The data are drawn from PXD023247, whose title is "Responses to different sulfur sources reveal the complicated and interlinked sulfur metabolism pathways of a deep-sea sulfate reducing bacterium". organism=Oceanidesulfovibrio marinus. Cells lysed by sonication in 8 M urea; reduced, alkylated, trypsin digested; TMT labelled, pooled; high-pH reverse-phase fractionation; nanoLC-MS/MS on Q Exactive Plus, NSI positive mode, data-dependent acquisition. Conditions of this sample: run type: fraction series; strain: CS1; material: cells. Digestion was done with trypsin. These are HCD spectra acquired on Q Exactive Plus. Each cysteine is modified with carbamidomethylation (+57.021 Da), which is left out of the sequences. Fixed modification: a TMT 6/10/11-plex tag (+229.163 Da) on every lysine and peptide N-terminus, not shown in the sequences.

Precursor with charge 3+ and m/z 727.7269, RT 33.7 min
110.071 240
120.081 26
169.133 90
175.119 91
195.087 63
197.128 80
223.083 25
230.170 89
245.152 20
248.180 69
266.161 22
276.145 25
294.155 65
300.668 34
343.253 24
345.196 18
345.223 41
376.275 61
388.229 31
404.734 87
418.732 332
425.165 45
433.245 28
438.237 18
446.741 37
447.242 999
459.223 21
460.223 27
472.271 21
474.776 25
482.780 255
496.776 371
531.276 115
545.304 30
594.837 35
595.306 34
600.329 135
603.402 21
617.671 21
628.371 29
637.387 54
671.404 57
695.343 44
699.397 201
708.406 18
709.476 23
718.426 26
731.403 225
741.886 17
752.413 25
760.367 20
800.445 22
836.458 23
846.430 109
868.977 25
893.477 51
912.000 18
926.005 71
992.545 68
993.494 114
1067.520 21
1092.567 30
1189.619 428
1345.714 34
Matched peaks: y1 +R at 175.119, y3 +AV at 345.223, y5 +AE at 545.304, y7 +SV at 731.403, y8 +N[Deamidated] at 846.430, y9 +F at 993.494, y10 +V at 1092.567, y11 +P at 1189.619, y13 +GV at 1345.714, y14(2+) +H at 741.886, b3 +GGQ at 472.271, b4 +Q at 600.329, b5 +V at 699.397, b6 +H at 836.458, b6(2+) at 418.732, b7 +G at 893.477, b7(2+) at 447.242, b8 +V at 992.545, b8(2+) at 496.776, b10(2+) +PV at 594.837, b7-18(2+) at 438.237, a5 at 671.404, internal-VP-28 at 169.133, internal-HG at 195.087, internal-VP at 197.128, internal-VHG at 294.155, internal-PVFN[Deamidated] at 459.223, imm. H at 110.071, imm. F at 120.081, tag ion at 230.170
Peptide call: GGQQVHGVPVFN[Deamidated]SVAEAVR, 0.99
Error: +2.2 ppm; Bond coverage: 13 of 18; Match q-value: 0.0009; Neutral mass: 2180.159 Da; Stretches of unproven order: G1-Q3, S13-V14, A15-E16, A17-V18